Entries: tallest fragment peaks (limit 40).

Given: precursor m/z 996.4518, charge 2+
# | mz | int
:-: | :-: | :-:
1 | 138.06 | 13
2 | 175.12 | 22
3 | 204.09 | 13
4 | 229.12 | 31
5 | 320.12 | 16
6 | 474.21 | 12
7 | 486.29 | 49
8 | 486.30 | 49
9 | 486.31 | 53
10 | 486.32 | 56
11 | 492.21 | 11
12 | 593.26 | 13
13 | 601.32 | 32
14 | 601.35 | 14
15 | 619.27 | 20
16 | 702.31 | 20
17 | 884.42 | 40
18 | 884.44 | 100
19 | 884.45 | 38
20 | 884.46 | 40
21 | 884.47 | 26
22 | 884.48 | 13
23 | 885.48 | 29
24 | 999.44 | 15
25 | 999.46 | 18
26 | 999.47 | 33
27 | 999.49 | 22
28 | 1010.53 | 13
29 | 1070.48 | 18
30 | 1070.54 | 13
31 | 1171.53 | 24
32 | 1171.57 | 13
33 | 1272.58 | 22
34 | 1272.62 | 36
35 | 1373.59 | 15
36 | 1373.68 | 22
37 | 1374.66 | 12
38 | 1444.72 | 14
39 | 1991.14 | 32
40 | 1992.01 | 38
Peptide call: VEFGDATTTADPADDPTIR
Posterior probability: 99%
Also possible: none in contention
Modifications: none | Molecular formula: C84H130N22O34 | Theoretical neutral mass: 1990.9120 Da | Precursor mass error: -11.5 ppm | Bonds covered: 11 of 18 | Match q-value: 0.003 | From protein: Pyrophosphate--fructose 6-phosphate 1-phosphotransferase subunit alpha (PFP-ALPHA, A0A445B0R4) | Location: 71-89 | Protein's organism: Arachis hypogaea | Precursor neutral mass: 1990.889 Da
Matched peaks: {"175.12": "y1", "229.12": "b2", "320.12": "int FGD", "486.30": "y4", "601.32": "y5", "619.27": "b6", "702.31": "b7-H2O", "884.45": "y8", "999.47": "y9", "1070.54": "y10", "1171.57": "y11", "1272.62": "y12", "1373.59": "b14-H2O", "1373.68": "y13", "1444.72": "y14"}

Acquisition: This one is from Arachis hypogaea. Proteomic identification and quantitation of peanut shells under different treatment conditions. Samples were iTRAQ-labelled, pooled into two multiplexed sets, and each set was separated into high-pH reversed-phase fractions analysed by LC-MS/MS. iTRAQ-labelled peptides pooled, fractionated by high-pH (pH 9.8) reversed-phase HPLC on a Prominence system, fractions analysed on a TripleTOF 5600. Conditions of this sample: run type: fraction series; material: shell; extract: high-pH reversed-phase peptide fraction; itraq channels: mixed treatment conditions. The digest was prepared with trypsin. MS/MS acquired on TripleTOF 5600.